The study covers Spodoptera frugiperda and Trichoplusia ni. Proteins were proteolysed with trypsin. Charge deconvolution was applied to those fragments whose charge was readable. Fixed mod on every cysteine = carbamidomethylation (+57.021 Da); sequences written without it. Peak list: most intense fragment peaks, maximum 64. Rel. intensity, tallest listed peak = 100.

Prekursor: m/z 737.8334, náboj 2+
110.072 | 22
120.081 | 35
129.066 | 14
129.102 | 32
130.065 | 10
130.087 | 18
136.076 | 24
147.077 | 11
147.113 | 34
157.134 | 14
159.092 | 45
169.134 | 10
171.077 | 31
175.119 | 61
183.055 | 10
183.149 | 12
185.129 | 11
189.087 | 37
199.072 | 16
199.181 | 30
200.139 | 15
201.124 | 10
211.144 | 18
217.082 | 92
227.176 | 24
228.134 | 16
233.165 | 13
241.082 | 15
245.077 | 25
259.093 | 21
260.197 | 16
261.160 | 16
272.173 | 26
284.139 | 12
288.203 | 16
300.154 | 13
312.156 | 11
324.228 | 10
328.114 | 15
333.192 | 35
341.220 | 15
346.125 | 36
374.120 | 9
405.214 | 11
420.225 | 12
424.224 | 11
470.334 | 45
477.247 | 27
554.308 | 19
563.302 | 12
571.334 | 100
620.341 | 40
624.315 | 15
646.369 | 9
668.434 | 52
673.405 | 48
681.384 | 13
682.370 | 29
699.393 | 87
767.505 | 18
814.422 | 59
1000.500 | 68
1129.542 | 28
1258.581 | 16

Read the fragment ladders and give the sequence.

The 2+ precursor ion, m/z 737.8334, has neutral mass 1473.652 Da.

y-ion ladder, read starting at the C-terminus, from H2O plus a proton (19.018):
y1 175.119: +156.101 = R
y2 288.203: +113.084 = L/I
y4 571.334: +283.131 = a gap that could be P + W
y5 699.393: +128.059 = Q
y6 814.422: +115.029 = D
y7 1000.500: +186.078 = W
y8 1129.542: +129.042 = E
y9 1258.581: +129.039 = E
From the last y ion to the intact peptide (MH+): 216.08 = a gap that could be D + T, or E + S

b ions, from the N-terminus, starting at a proton (1.007):
b2 217.082: +216.075 = a gap that could be D + T, or E + S
b3 346.125: +129.043 = E

Combined: (216.075 Da)EEWDQ(283.131 Da)LR. These steps give only the mass of each gap. I and L are not distinguished.

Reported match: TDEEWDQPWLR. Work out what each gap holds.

216.075: TD, 216.075 by calculation
283.131: PW, 283.132 by calculation
Whole peptide: calculated 1473.652 Da, measured 1473.652.

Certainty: 0.99
What each peak is: 175.12: y1; 288.20: y2; 571.33: y4; 699.39: y5; 814.42: y6; 1000.50: y7; 1129.54: y8; 1258.58: y9; 217.08: b2; 346.13: b3; 554.31: y4-NH3; 682.37: y5-NH3; 199.07: b2-H2O; 328.11: b3-H2O; 189.09: a2; 241.08: int(EE-H2O); 245.08: int(DE); 259.09: int(EE); 284.14: int(PW); 374.12: int(DEE); 159.09: W immonium